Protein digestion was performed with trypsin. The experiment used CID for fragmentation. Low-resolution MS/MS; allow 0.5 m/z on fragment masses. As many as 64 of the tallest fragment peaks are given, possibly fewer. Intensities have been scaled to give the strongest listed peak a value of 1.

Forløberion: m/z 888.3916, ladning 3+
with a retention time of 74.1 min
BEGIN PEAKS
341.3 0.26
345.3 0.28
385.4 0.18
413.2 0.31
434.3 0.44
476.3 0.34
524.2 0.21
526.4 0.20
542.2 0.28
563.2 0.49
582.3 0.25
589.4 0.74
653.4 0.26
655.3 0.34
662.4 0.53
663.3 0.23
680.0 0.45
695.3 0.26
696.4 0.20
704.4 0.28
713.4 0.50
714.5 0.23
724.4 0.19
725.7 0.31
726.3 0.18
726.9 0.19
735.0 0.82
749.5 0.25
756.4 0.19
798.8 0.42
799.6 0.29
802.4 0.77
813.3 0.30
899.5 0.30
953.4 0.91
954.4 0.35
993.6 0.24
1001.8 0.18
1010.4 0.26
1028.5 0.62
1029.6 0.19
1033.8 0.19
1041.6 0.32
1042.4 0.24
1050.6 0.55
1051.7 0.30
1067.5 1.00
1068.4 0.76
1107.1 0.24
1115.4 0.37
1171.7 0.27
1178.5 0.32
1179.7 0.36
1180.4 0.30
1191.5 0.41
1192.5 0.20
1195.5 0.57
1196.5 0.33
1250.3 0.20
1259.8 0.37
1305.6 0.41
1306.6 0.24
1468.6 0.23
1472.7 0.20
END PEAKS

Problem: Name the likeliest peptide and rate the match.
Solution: EARQDIADEYNYQNSGM[+15.9949]VEEGTK [99%]

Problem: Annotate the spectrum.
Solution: y10 1067.5, y9 953.4, b12²⁺ 735.0, y10 13C 1068.4, b9 1028.5, y11 1195.5, y6 662.4, b6 713.4, y5 563.2, y12²⁺ 680.0, y4 434.3, b13²⁺ 798.8, b10 1191.5, b11 1305.6, b19²⁺ 1115.4, y9 13C 954.4, y11 13C 1196.5, b20²⁺ 1180.4, b8 or b15²⁺ 899.5, b11²⁺ 653.4, b6-H2O 695.3, b9-H2O 1010.4, b5-H2O 582.3, b11 13C 1306.6, b6 13C 714.5, y6 13C 663.3, b12 1468.6, y13 1472.7, b10 13C 1192.5, b9 13C 1029.6, a7 756.4, b12-NH3²⁺ or b12-H2O²⁺ 726.3, b17²⁺ 1001.8

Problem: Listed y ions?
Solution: y4, y5, y6, y9, y10, y11, y12 and y13.

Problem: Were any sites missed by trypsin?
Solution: 1 (after R3).

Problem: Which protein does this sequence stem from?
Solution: Penicillin-binding protein activator LpoB (B9G79_17215, A0A1Z3NCI4, Bdellovibrio bacteriovorus), residues 112 to 134.